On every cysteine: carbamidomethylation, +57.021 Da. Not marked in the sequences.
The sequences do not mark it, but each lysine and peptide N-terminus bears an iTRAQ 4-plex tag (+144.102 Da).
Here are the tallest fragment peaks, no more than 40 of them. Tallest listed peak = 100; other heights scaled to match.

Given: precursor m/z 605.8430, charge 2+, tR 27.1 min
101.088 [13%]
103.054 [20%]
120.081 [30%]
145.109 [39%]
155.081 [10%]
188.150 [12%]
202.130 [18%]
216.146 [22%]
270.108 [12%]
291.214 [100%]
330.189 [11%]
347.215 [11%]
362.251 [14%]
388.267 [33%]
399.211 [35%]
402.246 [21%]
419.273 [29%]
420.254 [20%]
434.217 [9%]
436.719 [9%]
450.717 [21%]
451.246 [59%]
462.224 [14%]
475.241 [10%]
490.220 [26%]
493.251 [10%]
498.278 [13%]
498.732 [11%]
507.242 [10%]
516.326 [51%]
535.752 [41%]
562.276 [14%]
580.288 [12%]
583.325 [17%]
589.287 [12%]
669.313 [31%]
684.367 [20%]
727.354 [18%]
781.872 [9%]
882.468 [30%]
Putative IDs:
1) ALPTTYEK (0.90)
Monoisotopic mass: 1209.6849 Da | Mass error: -11.1 ppm | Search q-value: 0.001 | Source protein: Complement component C9 (C9, P02748) | Protein positions: 325-332
Annotated peaks:
y1: 291.21
y2: 420.25
y3: 583.33
y4: 684.37
y6: 882.47
y7^2: 498.28
b1: 216.15
y2-18: 402.25
a1: 188.15
intact tag: 145.11

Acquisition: The sample originates from Homo sapiens. Sample conditions: material: brain vessel tissue; groups in itraq mix: control and three intracranial aneurysm subgroups (pooled). The protease used was trypsin. Instrument and fragmentation method: LTQ Orbitrap, HCD.